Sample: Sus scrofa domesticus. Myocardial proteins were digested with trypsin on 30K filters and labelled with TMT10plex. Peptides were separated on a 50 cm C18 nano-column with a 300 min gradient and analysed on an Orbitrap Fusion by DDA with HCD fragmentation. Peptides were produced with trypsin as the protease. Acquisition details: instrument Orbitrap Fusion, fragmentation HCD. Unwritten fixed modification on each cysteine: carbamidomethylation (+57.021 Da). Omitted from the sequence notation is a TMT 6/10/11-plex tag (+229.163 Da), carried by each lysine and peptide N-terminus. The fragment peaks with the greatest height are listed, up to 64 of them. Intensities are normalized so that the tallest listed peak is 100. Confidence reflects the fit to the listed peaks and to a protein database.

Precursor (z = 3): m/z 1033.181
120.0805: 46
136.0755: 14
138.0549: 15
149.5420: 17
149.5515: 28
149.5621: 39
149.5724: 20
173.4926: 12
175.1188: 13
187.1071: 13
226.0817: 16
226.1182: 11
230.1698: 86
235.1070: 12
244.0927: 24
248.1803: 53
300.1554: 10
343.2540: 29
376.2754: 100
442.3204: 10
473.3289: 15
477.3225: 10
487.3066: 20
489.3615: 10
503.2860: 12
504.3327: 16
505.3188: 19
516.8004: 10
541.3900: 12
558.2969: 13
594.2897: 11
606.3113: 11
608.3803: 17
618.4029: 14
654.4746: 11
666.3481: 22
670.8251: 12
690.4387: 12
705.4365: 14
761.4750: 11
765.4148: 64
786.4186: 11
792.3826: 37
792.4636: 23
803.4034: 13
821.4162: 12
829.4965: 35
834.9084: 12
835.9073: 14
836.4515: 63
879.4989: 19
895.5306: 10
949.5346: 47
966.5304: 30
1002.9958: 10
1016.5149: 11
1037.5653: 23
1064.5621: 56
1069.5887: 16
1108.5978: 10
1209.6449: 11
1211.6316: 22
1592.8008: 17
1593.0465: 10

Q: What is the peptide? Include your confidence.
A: LCYVALDFENEM[+15.9949]ATAASSSSLEKS
Confidence: very likely

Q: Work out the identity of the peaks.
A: 705.4365 -> y4, 792.4636 -> y5 +S, 879.4989 -> y6 +S, 966.5304 -> y7 +S, 343.2540 -> b1 +L, 503.2860 -> b2 +C, 666.3481 -> b3 +Y, 765.4148 -> b4 +V, 836.4515 -> b5 +A, 949.5346 -> b6 +L, 1064.5621 -> b7 +D, 1211.6316 -> b8 +F, 300.1554 -> ALD internal, 120.0805 -> imm F, 136.0755 -> imm Y, 230.1698 -> tag ion

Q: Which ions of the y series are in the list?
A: y4, y5, y6 and y7.

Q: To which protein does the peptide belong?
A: Actin, alpha skeletal muscle (ACTA1, P68137), residues 218 to 241 (shared; other genes: 16).

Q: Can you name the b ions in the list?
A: b1, b2, b3, b4, b5, b6, b7 and b8.